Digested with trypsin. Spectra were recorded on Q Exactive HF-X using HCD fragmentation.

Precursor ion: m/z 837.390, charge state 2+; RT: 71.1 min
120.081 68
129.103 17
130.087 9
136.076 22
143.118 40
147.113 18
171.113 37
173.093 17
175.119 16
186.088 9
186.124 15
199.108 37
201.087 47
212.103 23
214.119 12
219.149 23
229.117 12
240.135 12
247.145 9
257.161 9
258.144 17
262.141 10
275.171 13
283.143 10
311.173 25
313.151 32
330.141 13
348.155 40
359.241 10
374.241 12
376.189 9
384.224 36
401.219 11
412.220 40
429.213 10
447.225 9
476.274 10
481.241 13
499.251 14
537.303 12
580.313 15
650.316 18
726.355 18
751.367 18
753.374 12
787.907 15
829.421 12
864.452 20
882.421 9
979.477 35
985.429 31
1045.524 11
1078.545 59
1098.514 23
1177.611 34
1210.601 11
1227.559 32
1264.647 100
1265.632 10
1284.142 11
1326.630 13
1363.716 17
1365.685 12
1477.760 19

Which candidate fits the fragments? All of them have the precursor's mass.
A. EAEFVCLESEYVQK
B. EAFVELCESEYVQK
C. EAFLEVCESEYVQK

B fits best.

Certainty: 99%
Marked peaks:
120.081: imm F
129.103: y_1-H2O
130.087: y_1-NH3
136.076: imm Y
147.113: y_1
173.093: a_2
201.087: b_2
257.161: y_2-H2O
258.144: y_2-NH3
275.171: y_2
330.141: b_3-H2O
348.155: b_3
374.241: y_3
376.189: internal-FVE
429.213: b_4-H2O
447.225: b_4
537.303: y_4
753.374: y_6
882.421: y_7
985.429: y_8
1098.514: y_9
1227.559: y_10
1326.630: y_11